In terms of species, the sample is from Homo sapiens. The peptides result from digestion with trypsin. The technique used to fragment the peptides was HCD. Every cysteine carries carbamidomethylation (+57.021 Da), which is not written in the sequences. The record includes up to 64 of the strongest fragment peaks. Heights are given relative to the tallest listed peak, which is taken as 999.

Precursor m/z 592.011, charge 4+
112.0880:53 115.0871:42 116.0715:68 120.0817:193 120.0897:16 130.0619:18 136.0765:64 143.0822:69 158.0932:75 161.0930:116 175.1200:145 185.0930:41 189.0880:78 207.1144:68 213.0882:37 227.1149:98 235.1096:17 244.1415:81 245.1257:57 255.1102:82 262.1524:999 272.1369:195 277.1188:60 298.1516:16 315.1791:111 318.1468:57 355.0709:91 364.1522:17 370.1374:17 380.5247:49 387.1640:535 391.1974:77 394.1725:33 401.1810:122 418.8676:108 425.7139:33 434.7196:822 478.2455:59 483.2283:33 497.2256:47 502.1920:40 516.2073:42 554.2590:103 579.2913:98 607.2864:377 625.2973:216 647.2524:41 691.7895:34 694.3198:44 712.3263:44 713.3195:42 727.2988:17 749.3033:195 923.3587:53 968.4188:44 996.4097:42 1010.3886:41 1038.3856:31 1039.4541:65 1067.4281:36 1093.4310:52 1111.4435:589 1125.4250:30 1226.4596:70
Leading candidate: TSFEMDREDDRDSRAYESR (confident)
PTMs: none
Chemical formula: C94H145N31O39S
Calculated mass: 2364.0037 Da
Share of listed intensity explained: 83%
Bonds covered: 11 of 18
Observed mass: 2364.015 Da
Residues the ladder does not order: T1-S2, F3-E8, S13-R14
Assignments:
175.1200: y1 +R
262.1524: y2 +S
391.1974: y3 +E
554.2590: y4 +Y
625.2973: y5 +A
434.7196: y7++ +SR
380.5247: y9+++ +RD
418.8676: y10+++ +D
189.0880: b2 +TS
996.4097: b8
1111.4435: b9 +D
1226.4596: b10 +D
691.7895: b11++ +R
749.3033: b12++ +D
158.0932: y1-NH3
244.1415: y2-H2O
245.1257: y2-NH3
607.2864: y5-H2O
425.7139: y7-H2O++
483.2283: y8-H2O++
318.1468: b3-H2O
1093.4310: b9-H2O
161.0930: a2
968.4188: a8
207.1144: internal-SF-CO
235.1096: internal-SF
272.1369: internal-DR
277.1188: internal-FE
315.1791: internal-SRA
364.1522: internal-SFE
387.1640: internal-DDR
401.1810: internal-DRE
478.2455: internal-SRAY
502.1920: internal-DDRD
516.2073: internal-DRED
112.0880: imm(R-NH3)
120.0817: imm(F)
136.0765: imm(Y)